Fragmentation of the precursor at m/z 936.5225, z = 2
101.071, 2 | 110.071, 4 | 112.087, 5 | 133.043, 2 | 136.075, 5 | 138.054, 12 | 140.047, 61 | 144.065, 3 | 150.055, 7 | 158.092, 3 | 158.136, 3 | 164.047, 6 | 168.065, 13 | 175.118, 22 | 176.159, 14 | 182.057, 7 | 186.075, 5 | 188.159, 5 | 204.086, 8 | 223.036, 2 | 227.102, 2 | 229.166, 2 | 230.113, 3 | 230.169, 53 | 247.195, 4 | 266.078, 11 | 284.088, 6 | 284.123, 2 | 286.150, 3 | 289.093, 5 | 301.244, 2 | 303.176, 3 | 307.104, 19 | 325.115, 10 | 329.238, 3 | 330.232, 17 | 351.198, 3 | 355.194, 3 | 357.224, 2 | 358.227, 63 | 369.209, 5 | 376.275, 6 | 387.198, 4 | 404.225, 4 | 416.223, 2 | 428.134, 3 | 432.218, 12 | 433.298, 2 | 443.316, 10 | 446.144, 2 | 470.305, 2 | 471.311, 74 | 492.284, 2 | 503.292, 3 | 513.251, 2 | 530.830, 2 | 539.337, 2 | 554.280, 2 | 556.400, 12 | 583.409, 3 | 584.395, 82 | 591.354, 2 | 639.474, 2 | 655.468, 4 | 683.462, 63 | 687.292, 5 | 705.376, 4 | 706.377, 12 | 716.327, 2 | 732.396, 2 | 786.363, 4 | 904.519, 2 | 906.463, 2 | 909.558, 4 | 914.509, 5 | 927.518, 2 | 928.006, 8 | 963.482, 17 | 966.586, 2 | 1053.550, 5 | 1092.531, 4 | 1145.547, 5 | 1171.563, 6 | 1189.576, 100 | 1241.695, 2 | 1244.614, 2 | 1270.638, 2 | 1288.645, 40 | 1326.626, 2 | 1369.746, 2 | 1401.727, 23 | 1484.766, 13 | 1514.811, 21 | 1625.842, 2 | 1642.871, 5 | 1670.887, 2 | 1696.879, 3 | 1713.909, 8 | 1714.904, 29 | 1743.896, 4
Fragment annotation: y1+ (175.118); y2+ (303.176); y3+ (404.225); y4+ (503.292); y6+ (732.396); y8+ (906.463); y9+ (963.482); y10+ (1092.531); y11+ (1189.576); y12+ (1288.645); y13+ (1401.727); y14+ (1514.811); b1+ (358.227); b2+ (471.311); b3+ (584.395); b4+ (683.462); b6+ (909.558); b7+ (966.586); b10+ (1241.695); b11+ (1369.746); y1-NH3+ (158.092); y2-NH3+ (286.150); y3-NH3+ (387.198); y11-H2O+ (1171.563); y12-H2O+ (1270.638); a1+ (330.232); a2+ (443.316); a3+ (556.400); a4+ (655.468); precursor-H2O++ (927.518); precursor-NH3++ (928.006); int. PE (227.102); int. TQ (230.113); int. PEG (284.123); immonium Q (101.071); immonium R-NH3 (112.087); tag ion (230.169)
Best match: (tmt)-QLIVPEGSSTQVTQR
Confidence: 99%
Elemental formula: C77[13C]4H139N22[15N]O27; Monoisotopic mass: 1871.0315 Da; Intensity explained: 63%; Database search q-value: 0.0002; Protein: Cadherin domain-containing protein (NEMVEDRAFT_v1g207897, A7S788); Protein positions: 966-980; Measured neutral mass: 1871.030 Da; Residues whose order the peaks leave open: none

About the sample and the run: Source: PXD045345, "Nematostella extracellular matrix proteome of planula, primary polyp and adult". Sampled organism(s): Nematostella vectensis. Recorded for this sample: material: decellularized mesoglea (extracellular matrix). The protease used was trypsin. MS used: Q Exactive.